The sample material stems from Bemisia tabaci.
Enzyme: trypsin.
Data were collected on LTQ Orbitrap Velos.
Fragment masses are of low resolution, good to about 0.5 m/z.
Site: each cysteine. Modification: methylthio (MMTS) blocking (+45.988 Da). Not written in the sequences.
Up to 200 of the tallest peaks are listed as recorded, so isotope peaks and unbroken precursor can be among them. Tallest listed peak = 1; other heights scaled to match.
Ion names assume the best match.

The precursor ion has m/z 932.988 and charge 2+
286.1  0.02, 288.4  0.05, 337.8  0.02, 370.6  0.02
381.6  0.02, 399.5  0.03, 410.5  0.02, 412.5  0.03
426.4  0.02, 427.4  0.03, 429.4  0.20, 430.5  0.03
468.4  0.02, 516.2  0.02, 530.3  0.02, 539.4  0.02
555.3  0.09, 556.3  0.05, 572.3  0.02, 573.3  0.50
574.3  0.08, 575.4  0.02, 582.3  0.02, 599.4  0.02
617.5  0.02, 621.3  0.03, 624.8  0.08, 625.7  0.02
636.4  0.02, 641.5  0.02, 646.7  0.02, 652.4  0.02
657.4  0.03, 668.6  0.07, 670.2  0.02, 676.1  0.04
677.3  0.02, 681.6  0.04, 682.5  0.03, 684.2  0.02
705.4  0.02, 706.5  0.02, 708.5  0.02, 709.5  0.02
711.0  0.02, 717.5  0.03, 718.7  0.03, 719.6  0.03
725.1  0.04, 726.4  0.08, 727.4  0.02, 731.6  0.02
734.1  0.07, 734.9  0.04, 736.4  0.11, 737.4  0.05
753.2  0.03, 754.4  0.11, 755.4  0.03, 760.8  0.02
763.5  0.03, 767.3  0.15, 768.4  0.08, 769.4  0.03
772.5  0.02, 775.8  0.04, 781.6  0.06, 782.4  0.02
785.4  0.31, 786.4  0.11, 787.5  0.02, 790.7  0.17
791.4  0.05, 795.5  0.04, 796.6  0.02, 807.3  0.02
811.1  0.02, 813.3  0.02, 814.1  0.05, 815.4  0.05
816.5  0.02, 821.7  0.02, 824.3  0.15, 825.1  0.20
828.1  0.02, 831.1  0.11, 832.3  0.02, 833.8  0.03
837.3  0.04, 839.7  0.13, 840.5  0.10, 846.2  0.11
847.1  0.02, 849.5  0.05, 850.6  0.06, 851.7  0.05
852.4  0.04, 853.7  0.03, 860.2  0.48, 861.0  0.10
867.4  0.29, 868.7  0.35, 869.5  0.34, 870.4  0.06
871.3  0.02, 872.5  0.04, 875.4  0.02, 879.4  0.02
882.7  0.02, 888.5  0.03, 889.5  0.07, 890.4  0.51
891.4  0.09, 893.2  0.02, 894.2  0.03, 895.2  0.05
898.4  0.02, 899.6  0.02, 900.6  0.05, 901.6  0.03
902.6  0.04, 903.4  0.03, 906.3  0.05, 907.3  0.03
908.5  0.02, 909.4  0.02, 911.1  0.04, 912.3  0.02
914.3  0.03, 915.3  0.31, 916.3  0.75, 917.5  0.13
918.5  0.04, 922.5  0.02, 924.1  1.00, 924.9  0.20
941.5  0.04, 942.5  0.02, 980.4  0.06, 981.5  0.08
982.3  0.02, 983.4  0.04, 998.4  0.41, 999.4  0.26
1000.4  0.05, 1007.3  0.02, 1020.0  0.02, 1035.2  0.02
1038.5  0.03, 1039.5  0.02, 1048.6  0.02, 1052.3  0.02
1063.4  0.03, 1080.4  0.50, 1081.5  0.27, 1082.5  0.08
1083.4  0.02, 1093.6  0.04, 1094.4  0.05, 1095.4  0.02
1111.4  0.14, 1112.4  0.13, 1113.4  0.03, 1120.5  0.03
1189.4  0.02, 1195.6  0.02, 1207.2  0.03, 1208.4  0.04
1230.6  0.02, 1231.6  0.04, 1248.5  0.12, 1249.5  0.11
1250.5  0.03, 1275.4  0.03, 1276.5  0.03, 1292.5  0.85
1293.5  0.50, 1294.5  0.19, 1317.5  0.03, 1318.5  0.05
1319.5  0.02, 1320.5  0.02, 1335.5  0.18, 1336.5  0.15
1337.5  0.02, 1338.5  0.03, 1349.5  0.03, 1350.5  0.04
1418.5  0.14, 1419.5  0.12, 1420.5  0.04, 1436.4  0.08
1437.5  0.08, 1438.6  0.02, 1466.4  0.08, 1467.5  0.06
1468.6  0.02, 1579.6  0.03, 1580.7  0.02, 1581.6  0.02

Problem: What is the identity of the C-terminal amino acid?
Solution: K, that is, lysine.

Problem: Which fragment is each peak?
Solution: {"924.1": "p-H2O^2", "1292.5": "b12", "1293.5": "b12 iso1", "1080.4": "b10", "573.3": "y6", "860.2": "b17^2", "998.4": "y10", "785.4": "y8", "867.4": "b8", "1081.5": "b10 iso1", "999.4": "y10 iso1", "429.4": "y4", "1335.5": "y13", "790.7": "y15^2", "1336.5": "y13 iso1", "767.3": "y8-H2O or b15^2", "1111.4": "y11", "1418.5": "b14-H2O", "1419.5": "b14-H2O iso1", "1248.5": "y12", "786.4": "y8 iso1", "736.4": "b7-H2O", "1249.5": "y12 iso1", "754.4": "b7", "555.3": "y6-H2O", "726.4": "a7", "574.3": "y6 iso1", "980.4": "y10-H2O", "849.5": "b8-H2O", "737.4": "b7-H2O iso1", "906.3": "b9-H2O", "941.5": "y9", "1093.6": "y11-H2O", "907.3": "b9-H2O iso1", "1349.5": "b13", "755.4": "b7 iso1", "430.5": "y4 iso1", "599.4": "b6-H2O", "1230.6": "y12-H2O", "516.2": "y5", "942.5": "y9 iso1"}

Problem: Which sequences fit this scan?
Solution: SVVLMSHLGRPDGSPNAK (confidence 99%)